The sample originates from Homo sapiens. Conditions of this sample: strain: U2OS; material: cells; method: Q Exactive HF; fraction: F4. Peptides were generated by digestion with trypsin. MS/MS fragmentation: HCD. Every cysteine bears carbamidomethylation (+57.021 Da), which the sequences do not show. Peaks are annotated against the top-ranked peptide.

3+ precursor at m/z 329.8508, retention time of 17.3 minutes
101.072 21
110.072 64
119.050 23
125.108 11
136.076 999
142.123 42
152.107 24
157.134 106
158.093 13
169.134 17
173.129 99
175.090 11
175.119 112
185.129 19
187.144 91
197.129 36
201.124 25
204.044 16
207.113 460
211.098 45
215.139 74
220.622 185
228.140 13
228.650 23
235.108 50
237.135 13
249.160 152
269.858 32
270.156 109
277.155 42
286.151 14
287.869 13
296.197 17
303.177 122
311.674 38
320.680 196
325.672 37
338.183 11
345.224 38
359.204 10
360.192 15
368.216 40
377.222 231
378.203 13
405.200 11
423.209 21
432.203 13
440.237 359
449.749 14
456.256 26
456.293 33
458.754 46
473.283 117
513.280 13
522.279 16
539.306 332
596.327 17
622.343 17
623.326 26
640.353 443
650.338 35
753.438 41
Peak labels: 175.119 y1; 303.177 y2; 440.237 y3; 220.622 y3^2; 539.306 y4; 270.156 y4^2; 640.353 y5; 320.680 y5^2; 753.438 y6; 377.222 y6^2; 458.754 y7^2; 235.108 b2; 158.093 y1-17; 286.151 y2-17; 423.209 y3-17; 522.279 y4-17; 622.343 y5-18; 623.326 y5-17; 311.674 y5-18^2; 368.216 y6-18^2; 449.749 y7-18^2; 207.113 a2; 173.129 TV-28 internal; 187.144 LT-28 internal; 197.129 LT-18 internal; 201.124 TV internal; 215.139 LT internal; 237.135 VH internal; 249.160 YL-28 internal; 277.155 YL internal; 338.183 TVH internal; 360.192 YLT-18 internal; 378.203 YLT internal; 101.072 immonium Q; 110.072 immonium H; 136.076 immonium Y
Leading candidate: AYLTVHQR
Estimated confidence: probable, 95%
PTMs: none
Molecular formula: C44H70N14O12
Calculated monoisotopic mass: 986.5298 Da
Precursor mass error: +0.8 ppm
Explained intensity: 86%
Neutral mass: 986.531 Da